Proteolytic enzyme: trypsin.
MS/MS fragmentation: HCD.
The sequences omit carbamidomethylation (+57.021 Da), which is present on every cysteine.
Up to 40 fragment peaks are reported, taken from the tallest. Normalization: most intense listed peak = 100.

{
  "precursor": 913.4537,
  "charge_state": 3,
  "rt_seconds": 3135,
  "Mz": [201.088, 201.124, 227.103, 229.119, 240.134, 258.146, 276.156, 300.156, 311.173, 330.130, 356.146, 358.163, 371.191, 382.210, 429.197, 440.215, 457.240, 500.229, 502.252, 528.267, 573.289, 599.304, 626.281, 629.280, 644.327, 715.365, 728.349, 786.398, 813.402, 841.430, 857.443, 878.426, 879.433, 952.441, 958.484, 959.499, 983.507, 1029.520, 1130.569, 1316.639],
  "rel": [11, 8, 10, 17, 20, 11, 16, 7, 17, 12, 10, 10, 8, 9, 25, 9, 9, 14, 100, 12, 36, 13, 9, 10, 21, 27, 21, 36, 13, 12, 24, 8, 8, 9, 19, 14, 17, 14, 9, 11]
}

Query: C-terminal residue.
Lysine, K.

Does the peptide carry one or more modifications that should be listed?
Nope.

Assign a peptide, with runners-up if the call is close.
- VEEAVAEIAAPAAAEGETATAAAAAPEEK, high, 99%

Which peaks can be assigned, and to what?
internal-EA 201.09 | a2 201.12 | internal-PE 227.10 | b2 229.12 | internal-AAP 240.13 | y2-H2O 258.15 | y2 276.16 | internal-EAV 300.16 | internal-AAPA 311.17 | internal-EEA 330.13 | internal-PEE 356.15 | b3 358.16 | internal-EAVA 371.19 | b4 429.20 | internal-PAAAE 440.22 | y4 502.25 | b5 528.27 | y5 573.29 | b6 599.30 | y6 644.33 | y7 715.37 | b7 728.35 | y8 786.40 | b8 841.43 | y9 857.44 | y19++ 878.43 | y10 958.48 | b10 983.51 | y11 1029.52 | y12 1130.57 | y14 1316.64

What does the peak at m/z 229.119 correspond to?
The peak at m/z 229.119 comes from b2, that is, the first 2 residues (VE), charge 1+.

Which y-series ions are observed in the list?
y2, y4, y5, y6, y7, y8, y9, y10, y11, y12, y14 and y19.

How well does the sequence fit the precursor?
Calculation gives m/z 913.4504, hence an error of +3.6 ppm.